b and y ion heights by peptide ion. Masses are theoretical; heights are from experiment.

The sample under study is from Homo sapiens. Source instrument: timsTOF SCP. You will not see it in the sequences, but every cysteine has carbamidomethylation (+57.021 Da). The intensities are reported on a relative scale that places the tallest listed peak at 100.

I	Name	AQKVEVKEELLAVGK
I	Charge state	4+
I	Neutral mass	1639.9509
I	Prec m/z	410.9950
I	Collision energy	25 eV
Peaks
303.203 = 75 <y3>
328.192 = 44 <b6^2+>
374.240 = 90 <y4>
427.266 = 71 <b4>
487.324 = 52 <y5>
521.282 = 100 <b9^2+>
556.309 = 40 <b5>
600.408 = 53 <y6>
655.377 = 70 <b6>
657.387 = 63 <y12^2+>
783.472 = 44 <b7>
1041.557 = 38 <b9>

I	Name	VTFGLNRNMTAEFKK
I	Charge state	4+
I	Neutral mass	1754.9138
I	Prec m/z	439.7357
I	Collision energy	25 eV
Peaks
551.319 = 42 <y4>
619.819 = 100 <y10^2+>
622.356 = 51 <y5>
704.872 = 58 <y12^2+>
723.404 = 61 <y6>

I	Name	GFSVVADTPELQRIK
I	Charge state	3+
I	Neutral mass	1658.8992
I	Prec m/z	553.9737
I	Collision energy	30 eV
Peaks
205.097 = 41 <b2>
292.129 = 48 <b3>
442.272 = 37 <y7^2+>
490.266 = 15 <b5>
492.795 = 44 <y8^2+>
544.357 = 22 <y4>
550.309 = 51 <y9^2+>
585.828 = 33 <y10^2+>
635.362 = 100 <y11^2+>
657.441 = 37 <y5>
676.330 = 32 <b7>
728.412 = 61 <y13^2+>
786.483 = 11 <y6>
883.536 = 26 <y7>
984.584 = 10 <y8>
1170.648 = 45 <y10>

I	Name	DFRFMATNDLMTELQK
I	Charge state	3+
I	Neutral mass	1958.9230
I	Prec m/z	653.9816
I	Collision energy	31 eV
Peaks
259.153 = 35 <y4^2+>
275.171 = 20 <y2>
375.197 = 46 <y6^2+>
388.255 = 44 <y3>
431.739 = 100 <y7^2+>
492.224 = 47 <b8^2+>
517.298 = 31 <y4>
546.274 = 50 <y9^2+>
549.737 = 39 <b9^2+>
566.272 = 27 <b4>
618.346 = 57 <y5>
697.313 = 5 <b5>
749.386 = 58 <y6>
768.350 = 53 <b6>
849.421 = 32 <y14^2+>
862.470 = 4 <y7>
869.397 = 25 <b7>
977.497 = 20 <y8>
983.440 = 34 <b8>
1091.540 = 16 <y9>
1098.467 = 47 <b9>
1211.551 = 43 <b10>

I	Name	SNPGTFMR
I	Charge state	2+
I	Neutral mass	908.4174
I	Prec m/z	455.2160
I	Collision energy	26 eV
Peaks
356.156 = 33 <b4>
453.228 = 100 <y3>
554.276 = 41 <y4>
611.297 = 27 <y5>
708.350 = 79 <y6>

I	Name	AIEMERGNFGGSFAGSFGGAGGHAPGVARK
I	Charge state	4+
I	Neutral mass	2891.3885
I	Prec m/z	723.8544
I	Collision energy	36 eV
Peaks
314.171 = 45 <b3>
374.251 = 28 <y3>
530.341 = 67 <y5>
539.299 = 45 <y12^2+>
567.810 = 52 <y13^2+>
627.394 = 25 <y6>
641.344 = 28 <y14^2+>
684.860 = 37 <y15^2+>
698.431 = 14 <y7>
713.371 = 100 <y16^2+>
730.355 = 15 <b6>
734.338 = 20 <b14^2+>
748.889 = 40 <y17^2+>
787.377 = 40 <b7>
822.424 = 32 <y18^2+>
835.490 = 20 <y8>
865.940 = 22 <y19^2+>
892.511 = 29 <y9>
901.420 = 30 <b8>
908.410 = 15 <b18^2+>
949.533 = 15 <y10>
1020.570 = 52 <y11>
1053.517 = 15 <y23^2+>
1134.613 = 20 <y13>
1249.563 = 27 <b12>

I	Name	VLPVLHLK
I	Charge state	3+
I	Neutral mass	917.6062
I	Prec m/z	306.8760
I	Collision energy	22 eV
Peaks
310.213 = 43 <b3>
397.256 = 52 <y3>
510.340 = 62 <y4>
609.408 = 100 <y5>
706.461 = 8 <y6>

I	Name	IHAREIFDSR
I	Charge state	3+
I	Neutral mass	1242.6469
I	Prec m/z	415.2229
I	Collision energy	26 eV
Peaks
251.150 = 29 <b2>
262.151 = 75 <y2>
304.169 = 51 <b5^2+>
360.711 = 42 <b6^2+>
377.178 = 41 <y3>
461.741 = 47 <y7^2+>
491.759 = 31 <b8^2+>
497.259 = 100 <y8^2+>
524.246 = 30 <y4>
565.789 = 54 <y9^2+>
607.331 = 24 <b5>
637.330 = 35 <y5>

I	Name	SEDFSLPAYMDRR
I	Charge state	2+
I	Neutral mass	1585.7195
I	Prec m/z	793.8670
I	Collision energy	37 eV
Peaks
217.082 = 36 <b2>
331.220 = 100 <y2>
332.109 = 15 <b3>
479.177 = 38 <b4>
566.209 = 42 <b5>
577.287 = 43 <y4>
679.293 = 58 <b6>
908.441 = 62 <y7>
1010.447 = 28 <b9>
1256.514 = 27 <b11>

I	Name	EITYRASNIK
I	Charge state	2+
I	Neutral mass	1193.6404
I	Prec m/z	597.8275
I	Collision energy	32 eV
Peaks
344.182 = 28 <b3>
374.240 = 100 <y3>
461.272 = 25 <y4>
532.309 = 47 <y5>
663.346 = 41 <b5>
688.410 = 21 <y6>
734.383 = 35 <b6>
821.415 = 58 <b7>
851.473 = 33 <y7>
935.458 = 59 <b8>
952.521 = 66 <y8>
1048.542 = 61 <b9>
1065.605 = 37 <y9>

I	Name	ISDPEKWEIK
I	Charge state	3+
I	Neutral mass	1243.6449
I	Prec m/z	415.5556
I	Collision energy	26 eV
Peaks
260.197 = 64 <y2>
389.239 = 36 <y3>
416.732 = 64 <y6^2+>
465.258 = 100 <y7^2+>
542.246 = 97 <b5>
566.288 = 67 <y9^2+>
575.319 = 60 <y4>
670.341 = 64 <b6>
703.414 = 52 <y5>
832.456 = 8 <y6>
929.509 = 27 <y7>
985.463 = 27 <b8>
1131.568 = 20 <y9>